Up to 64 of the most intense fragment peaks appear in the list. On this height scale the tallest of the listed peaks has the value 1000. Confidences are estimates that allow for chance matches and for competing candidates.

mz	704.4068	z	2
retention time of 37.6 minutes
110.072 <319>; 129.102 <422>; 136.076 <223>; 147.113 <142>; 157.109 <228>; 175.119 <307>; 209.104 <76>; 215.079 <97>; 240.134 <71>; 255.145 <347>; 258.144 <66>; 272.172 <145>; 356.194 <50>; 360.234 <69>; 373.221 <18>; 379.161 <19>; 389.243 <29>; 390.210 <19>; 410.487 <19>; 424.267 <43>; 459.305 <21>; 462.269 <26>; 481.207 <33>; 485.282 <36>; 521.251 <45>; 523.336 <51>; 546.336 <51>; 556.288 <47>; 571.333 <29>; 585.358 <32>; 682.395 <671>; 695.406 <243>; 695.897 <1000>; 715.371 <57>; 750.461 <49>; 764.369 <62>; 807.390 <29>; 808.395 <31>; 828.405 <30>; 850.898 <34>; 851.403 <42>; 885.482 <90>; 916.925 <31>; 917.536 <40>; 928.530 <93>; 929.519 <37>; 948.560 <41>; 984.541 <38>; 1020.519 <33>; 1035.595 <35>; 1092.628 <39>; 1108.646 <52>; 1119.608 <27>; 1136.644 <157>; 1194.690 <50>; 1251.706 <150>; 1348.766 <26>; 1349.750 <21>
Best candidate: RGPLVGIGPTSTPR
Assignment confidence: confident, 99%
Theoretical neutral mass: 1406.7994 Da
Mass error: -0.2 ppm
Backbone bonds with an ion: 10 of 13
Organism: Mus musculus
Measured neutral mass: 1406.799 Da
Order not fixed by the main ion series: P3-L4, G6-I7, P9-T10
What each peak is: 175.119 -> y1+ +R, 272.172 -> y2+ +P, 373.221 -> y3+ +T, 715.371 -> y7+, 885.482 -> y9+ +GI, 984.541 -> y10+ +V, 1194.690 -> y12+ +PL, 1251.706 -> y13+ +G, 424.267 -> b4+, 523.336 -> b5+ +V, 750.461 -> b8+ +GIG, 948.560 -> b10+ +PT, 1035.595 -> b11+ +S, 1136.644 -> b12+ +T, 157.109 -> y1-H2O+, 255.145 -> y2-NH3+, 356.194 -> y3-NH3+, 1119.608 -> b12-NH3+, 1108.646 -> a12+, 695.406 -> precursor-H2O++, 695.897 -> precursor-NH3++

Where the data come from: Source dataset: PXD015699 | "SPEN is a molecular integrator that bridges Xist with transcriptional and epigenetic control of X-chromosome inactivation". In terms of species, the sample is from Mus musculus. Recorded for this sample: material: nuclear extract; extract: GFP-trap immunoprecipitate. The proteins had been digested by trypsin. Instrument and fragmentation method: Q Exactive HF-X, HCD.